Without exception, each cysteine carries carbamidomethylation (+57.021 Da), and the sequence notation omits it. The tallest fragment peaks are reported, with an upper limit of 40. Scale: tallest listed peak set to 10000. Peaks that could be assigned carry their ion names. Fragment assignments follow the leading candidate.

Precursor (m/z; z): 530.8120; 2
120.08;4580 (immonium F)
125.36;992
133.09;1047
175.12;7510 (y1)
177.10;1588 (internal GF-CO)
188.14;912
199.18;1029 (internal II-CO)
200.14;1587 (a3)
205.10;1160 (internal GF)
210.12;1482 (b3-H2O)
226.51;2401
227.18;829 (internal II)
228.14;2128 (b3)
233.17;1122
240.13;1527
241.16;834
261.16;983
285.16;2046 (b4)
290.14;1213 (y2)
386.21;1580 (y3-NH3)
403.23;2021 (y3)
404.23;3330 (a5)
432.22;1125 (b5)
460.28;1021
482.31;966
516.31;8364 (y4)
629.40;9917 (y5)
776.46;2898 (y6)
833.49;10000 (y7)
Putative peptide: GGLGFIILDR
Match confidence: 0.99
PTMs: none
Formula: C49H81N13O13
Calculated monoisotopic mass: 1059.6077 Da
Mass error: +1.7 ppm
Intensity explained: 85%
Bond coverage: 7 of 9
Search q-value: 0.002
Protein match: Oligosaccharyltransferase complex subunit OSTC (OSTC, Q9NRP0)
Taxon: Homo sapiens
Precursor neutral mass: 1059.609 Da
Termini: one end was not made by the enzyme
Stretches of unproven order: G1-L3

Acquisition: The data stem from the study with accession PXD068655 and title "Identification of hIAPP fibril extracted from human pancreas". Biological source: Homo sapiens. Experimental condition: material: pancreas, extracted amyloid fibrils; extract: HFIP-treated fibrils, SDS-PAGE gel band at hIAPP size, in-gel tryptic digest. Digestion of the proteins employed trypsin. Instrument: Q Exactive, HCD.